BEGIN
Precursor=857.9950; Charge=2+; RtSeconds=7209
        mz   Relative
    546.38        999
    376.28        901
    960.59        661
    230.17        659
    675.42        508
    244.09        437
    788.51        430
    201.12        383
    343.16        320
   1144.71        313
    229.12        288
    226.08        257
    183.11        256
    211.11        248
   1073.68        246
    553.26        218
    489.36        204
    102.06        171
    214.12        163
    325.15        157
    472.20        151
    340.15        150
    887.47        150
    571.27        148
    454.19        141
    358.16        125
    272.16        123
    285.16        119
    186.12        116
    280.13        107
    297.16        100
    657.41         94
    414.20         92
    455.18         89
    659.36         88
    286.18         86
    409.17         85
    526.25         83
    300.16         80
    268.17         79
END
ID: EVENVAITALEGLK(tmt)
Match probability: 0.99
Modifications: a TMT 6/10/11-plex tag on K14 | Chemical formula: C73[13C]4H132N17[15N]O25 | Calculated mass: 1713.9716 Da | Mass error: +2.3 ppm | Share of listed intensity explained: 90% | From protein: Creatine kinase S-type, mitochondrial (Ckmt2, Q6P8J7) | Neutral mass: 1713.975 Da | Stretches of unproven order: E1-V2, T8-A9
Labelled peaks: y3 546.38, y1 376.28, y7 960.59, intact tag 230.17, y4 675.42, EN internal 244.09, y5 788.51, a2 201.12, VEN internal 343.16, y9 1144.71, b2 229.12, EN-H2O internal 226.08, b2-H2O 211.11, y8 1073.68, b5-H2O 553.26, y2 489.36, a1 102.06, NV internal 214.12, VEN-H2O internal 325.15, b4 472.20, b3-H2O 340.15, b5 571.27, b4-H2O 454.19, b3 358.16, NVA internal 285.16, NV-CO internal 186.12, y4-H2O 657.41, ENVA internal 414.20, b4-NH3 455.18, AIT internal 286.18, LEG internal 300.16, AIT-H2O internal 268.17

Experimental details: The sample is from Mus musculus. Hearts lysed with or without subcellular fractionation, reduced (TCEP), alkylated (CAM), methanol/chloroform precipitated, trypsin digested, TMT 10-plex labelled (adult) or label-free (e9.5), StageTip or high-pH reversed-phase fractionated into 10 fractions, LC-MS/MS on Q Exactive HF. Sample conditions: material: heart; mixed conditions: sexes and strains or genotypes in one TMT set; fraction: 3. Proteins were cut into peptides with trypsin. How were the spectra acquired? On Q Exactive HF, using HCD.